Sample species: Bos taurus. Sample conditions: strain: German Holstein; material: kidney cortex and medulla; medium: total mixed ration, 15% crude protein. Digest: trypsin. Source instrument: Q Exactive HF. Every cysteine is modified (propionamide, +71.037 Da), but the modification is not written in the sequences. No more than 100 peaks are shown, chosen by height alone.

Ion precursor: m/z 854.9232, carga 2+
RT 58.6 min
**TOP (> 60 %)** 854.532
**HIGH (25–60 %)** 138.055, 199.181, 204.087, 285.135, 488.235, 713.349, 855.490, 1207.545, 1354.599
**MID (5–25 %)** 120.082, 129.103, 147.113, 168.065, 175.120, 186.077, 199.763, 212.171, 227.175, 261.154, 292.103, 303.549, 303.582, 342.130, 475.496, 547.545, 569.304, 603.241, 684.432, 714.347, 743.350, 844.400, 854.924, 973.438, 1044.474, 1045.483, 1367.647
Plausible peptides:
  LLQFYAETCPAPER	0.99
PTMs: only the fixed ones
Chemical formula: C77H117N19O23S
Calculated mass: 1707.8290 Da
Bond coverage: 9 of 13
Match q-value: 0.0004
Taxon: Bos taurus
Precursor neutral mass: 1707.832 Da
Order not fixed by the main ion series: P10-E13
Ions assigned:
120.082,imm(F)
175.120,y1+
199.181,a2+
227.175,b2+
569.304,y5+
743.350,y6+
844.400,y7+
854.924,precursor++
973.438,y8+
1044.474,y9+
1045.483,y9+ isotope
1207.545,y10+
1354.599,y11+